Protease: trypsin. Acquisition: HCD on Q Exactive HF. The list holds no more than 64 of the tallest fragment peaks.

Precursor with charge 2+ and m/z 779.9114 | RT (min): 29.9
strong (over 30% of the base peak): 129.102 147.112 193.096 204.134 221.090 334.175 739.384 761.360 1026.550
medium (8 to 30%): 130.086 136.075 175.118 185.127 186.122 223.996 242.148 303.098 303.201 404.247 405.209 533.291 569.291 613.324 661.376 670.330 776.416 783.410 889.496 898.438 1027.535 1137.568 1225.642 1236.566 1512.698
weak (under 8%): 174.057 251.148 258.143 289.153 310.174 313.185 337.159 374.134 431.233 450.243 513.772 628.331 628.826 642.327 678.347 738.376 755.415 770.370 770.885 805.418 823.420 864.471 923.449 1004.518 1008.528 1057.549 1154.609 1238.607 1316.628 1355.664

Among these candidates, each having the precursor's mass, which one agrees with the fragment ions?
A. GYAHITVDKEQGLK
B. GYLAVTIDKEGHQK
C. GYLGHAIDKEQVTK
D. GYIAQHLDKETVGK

Candidate D.

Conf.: 99%
Interpreted peaks: 147.112 -> y(1); 204.134 -> y(2); 303.201 -> y(3); 404.247 -> y(4); 533.291 -> y(5); 661.376 -> y(6); 776.416 -> y(7); 889.496 -> y(8); 1154.609 -> y(10); 1225.642 -> y(11); 613.324 -> y(11)^2; 221.090 -> b(2); 334.175 -> b(3); 405.209 -> b(4); 670.330 -> b(6); 783.410 -> b(7); 898.438 -> b(8); 513.772 -> b(9)^2; 678.347 -> b(12)^2; 129.102 -> y(1)-H2O; 130.086 -> y(1)-NH3; 186.122 -> y(2)-H2O; 1008.528 -> b(9)-H2O; 1137.568 -> b(10)-H2O; 569.291 -> b(10)-H2O^2; 1238.607 -> b(11)-H2O; 193.096 -> a(2); 755.415 -> a(7); 185.127 -> int. IA; 251.148 -> int. HL; 258.143 -> int. KE; 313.185 -> int. IAQ; 337.159 -> int. AQH; 450.243 -> int. IAQH; 136.075 -> imm Y